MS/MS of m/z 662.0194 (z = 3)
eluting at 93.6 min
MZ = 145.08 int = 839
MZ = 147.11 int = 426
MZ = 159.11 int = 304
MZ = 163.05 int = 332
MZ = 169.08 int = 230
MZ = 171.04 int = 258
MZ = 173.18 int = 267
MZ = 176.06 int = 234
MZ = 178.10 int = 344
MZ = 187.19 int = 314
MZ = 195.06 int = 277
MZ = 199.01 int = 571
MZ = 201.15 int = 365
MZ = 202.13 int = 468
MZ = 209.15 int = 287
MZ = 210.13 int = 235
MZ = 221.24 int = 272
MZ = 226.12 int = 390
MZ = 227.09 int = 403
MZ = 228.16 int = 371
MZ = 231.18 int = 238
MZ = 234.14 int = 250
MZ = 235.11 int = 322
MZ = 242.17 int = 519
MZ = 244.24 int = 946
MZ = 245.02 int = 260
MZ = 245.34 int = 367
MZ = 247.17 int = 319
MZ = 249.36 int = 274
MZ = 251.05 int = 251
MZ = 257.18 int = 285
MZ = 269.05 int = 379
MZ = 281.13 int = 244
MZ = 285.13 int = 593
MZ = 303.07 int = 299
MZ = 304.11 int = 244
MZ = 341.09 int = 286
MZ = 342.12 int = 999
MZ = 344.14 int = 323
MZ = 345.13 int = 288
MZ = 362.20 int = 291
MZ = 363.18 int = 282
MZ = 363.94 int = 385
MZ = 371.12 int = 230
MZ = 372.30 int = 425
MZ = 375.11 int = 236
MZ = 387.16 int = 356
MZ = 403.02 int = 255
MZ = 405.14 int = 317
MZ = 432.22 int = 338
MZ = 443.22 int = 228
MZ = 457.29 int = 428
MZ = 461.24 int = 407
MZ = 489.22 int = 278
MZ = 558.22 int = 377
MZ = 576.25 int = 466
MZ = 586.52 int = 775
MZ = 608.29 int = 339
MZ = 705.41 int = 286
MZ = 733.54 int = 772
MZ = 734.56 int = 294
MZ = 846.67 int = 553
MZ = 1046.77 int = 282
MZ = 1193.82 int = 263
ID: SGGTFPEDFSILFTIKPK
Confidence: secure, 99%
Modifications: none
Mass error: +0.5 ppm
Intensity explained: 31%
Bond coverage: 11 of 17
Measured neutral mass: 1983.036 Da
Peptide ends: one end was not made by the enzyme
Order not fixed by the main ion series: S1-G2, F5-D8, S10-I11, T14-I15
Interpreted peaks:
MZ = 145.08 int = 839 id = b2
MZ = 147.11 int = 426 id = y1
MZ = 159.11 int = 304 id = ?
MZ = 163.05 int = 332 id = ?
MZ = 169.08 int = 230 id = ?
MZ = 171.04 int = 258 id = ?
MZ = 173.18 int = 267 id = ?
MZ = 176.06 int = 234 id = ?
MZ = 178.10 int = 344 id = ?
MZ = 187.19 int = 314 id = ?
MZ = 195.06 int = 277 id = ?
MZ = 199.01 int = 571 id = ?
MZ = 201.15 int = 365 id = ?
MZ = 202.13 int = 468 id = b3
MZ = 209.15 int = 287 id = ?
MZ = 210.13 int = 235 id = ?
MZ = 221.24 int = 272 id = ?
MZ = 226.12 int = 390 id = ?
MZ = 227.09 int = 403 id = ?
MZ = 228.16 int = 371 id = ?
MZ = 231.18 int = 238 id = ?
MZ = 234.14 int = 250 id = ?
MZ = 235.11 int = 322 id = ?
MZ = 242.17 int = 519 id = ?
MZ = 244.24 int = 946 id = y2
MZ = 245.02 int = 260 id = ?
MZ = 245.34 int = 367 id = ?
MZ = 247.17 int = 319 id = ?
MZ = 249.36 int = 274 id = ?
MZ = 251.05 int = 251 id = ?
MZ = 257.18 int = 285 id = ?
MZ = 269.05 int = 379 id = ?
MZ = 281.13 int = 244 id = ?
MZ = 285.13 int = 593 id = b4-H2O
MZ = 303.07 int = 299 id = b4
MZ = 304.11 int = 244 id = ?
MZ = 341.09 int = 286 id = ?
MZ = 342.12 int = 999 id = ?
MZ = 344.14 int = 323 id = ?
MZ = 345.13 int = 288 id = ?
MZ = 362.20 int = 291 id = ?
MZ = 363.18 int = 282 id = ?
MZ = 363.94 int = 385 id = ?
MZ = 371.12 int = 230 id = ?
MZ = 372.30 int = 425 id = y3
MZ = 375.11 int = 236 id = ?
MZ = 387.16 int = 356 id = ?
MZ = 403.02 int = 255 id = ?
MZ = 405.14 int = 317 id = ?
MZ = 432.22 int = 338 id = b5-H2O
MZ = 443.22 int = 228 id = ?
MZ = 457.29 int = 428 id = ?
MZ = 461.24 int = 407 id = ?
MZ = 489.22 int = 278 id = ?
MZ = 558.22 int = 377 id = ?
MZ = 576.25 int = 466 id = ?
MZ = 586.52 int = 775 id = y5
MZ = 608.29 int = 339 id = ?
MZ = 705.41 int = 286 id = ?
MZ = 733.54 int = 772 id = y6
MZ = 734.56 int = 294 id = y6 M+1
MZ = 846.67 int = 553 id = y7
MZ = 1046.77 int = 282 id = y9
MZ = 1193.82 int = 263 id = y10

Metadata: The proteins had been digested by trypsin. Fragmentation: HCD. Fragment tolerance: 0.5 m/z.